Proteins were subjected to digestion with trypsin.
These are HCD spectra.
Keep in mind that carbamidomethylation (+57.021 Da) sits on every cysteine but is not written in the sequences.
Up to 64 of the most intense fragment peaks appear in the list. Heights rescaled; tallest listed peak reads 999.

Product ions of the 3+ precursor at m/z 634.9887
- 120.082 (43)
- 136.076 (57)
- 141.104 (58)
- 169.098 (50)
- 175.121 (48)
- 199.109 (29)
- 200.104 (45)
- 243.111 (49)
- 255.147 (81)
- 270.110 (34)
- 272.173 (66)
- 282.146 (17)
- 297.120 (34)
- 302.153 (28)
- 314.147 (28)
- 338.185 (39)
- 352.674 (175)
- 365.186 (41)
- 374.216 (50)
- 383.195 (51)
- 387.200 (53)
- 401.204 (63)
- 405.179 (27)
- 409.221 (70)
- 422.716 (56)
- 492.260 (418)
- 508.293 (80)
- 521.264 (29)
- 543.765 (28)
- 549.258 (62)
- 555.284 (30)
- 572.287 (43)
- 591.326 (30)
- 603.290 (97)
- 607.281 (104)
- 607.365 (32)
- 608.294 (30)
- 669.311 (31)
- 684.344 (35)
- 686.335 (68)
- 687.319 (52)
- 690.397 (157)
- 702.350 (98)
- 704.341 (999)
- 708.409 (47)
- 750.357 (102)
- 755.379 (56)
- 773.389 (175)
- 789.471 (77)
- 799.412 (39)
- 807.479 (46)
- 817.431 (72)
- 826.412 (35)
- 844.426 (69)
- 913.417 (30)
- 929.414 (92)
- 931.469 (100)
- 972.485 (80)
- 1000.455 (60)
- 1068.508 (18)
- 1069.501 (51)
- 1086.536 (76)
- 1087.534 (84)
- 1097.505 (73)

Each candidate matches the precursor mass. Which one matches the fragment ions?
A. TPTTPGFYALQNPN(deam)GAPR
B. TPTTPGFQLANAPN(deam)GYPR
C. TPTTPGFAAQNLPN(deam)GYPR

C fits best. Matched b and y ion counts: 6 for A, 10 for B and 16 for C.

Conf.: 0.98
Assignments:
- 120.082: imm F
- 136.076: imm Y
- 175.121: y1
- 199.109: b2
- 200.104: int(AQ)
- 243.111: int(QN)
- 255.147: y2-NH3
- 270.110: int(PN(deam)G)
- 272.173: y2
- 282.146: b3-H2O
- 302.153: int(PGF)
- 314.147: int(AQN)
- 352.674: y6^2
- 383.195: b4-H2O
- 401.204: b4
- 409.221: y7^2
- 492.260: y4
- 555.284: b6
- 572.287: int(PGFAAQ)
- 684.344: b7-H2O
- 687.319: y6-NH3
- 702.350: b7
- 704.341: y6
- 755.379: b8-H2O
- 773.389: b8
- 817.431: y7
- 826.412: b9-H2O
- 844.426: b9
- 931.469: y8
- 972.485: b10
- 1069.501: b11-NH3
- 1086.536: b11
- 1087.534: b11 13C